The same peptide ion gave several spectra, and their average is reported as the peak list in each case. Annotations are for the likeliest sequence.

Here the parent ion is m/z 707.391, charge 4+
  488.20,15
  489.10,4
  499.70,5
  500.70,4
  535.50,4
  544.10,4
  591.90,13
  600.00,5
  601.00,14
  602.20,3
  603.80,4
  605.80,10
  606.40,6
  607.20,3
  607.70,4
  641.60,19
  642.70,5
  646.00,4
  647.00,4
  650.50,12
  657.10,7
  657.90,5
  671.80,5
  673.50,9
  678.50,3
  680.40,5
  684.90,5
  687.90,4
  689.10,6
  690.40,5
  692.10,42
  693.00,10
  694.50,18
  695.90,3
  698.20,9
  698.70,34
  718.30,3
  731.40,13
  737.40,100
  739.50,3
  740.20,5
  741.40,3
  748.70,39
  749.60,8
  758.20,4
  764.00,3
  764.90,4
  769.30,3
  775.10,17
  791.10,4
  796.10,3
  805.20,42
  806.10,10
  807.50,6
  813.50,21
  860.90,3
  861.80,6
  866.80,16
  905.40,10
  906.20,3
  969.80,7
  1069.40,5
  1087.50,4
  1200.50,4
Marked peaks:
mz,ion
488.20,b4-NH3
489.10,b4-NH3 iso1
605.80,y10^2
641.60,y11^2
692.10,y12^2
737.40,y20^3 or b20^3
748.70,y13^2
775.10,y21^3
805.20,y14^2
813.50,y22^3
866.80,y23^3
905.40,y16^2
969.80,y17^2
1087.50,b10-H2O
Assignment: QTC[Carbamidomethyl]DLGTLESLLLTAPDRPKPLLFK
P(correct): 99%
PTMs: carbamidomethylation on C3 | Elemental formula: C127H212N32O38S | Explained intensity: 52% | Species: Rattus norvegicus | Order not fixed by the main ion series: Q1-T2, L5-L8, S10-L11, P16-K25

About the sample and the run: Organism(s): Rattus norvegicus. Tandem mass spectra were obtained by CID. MS2 resolution: low (0.5 m/z tolerance).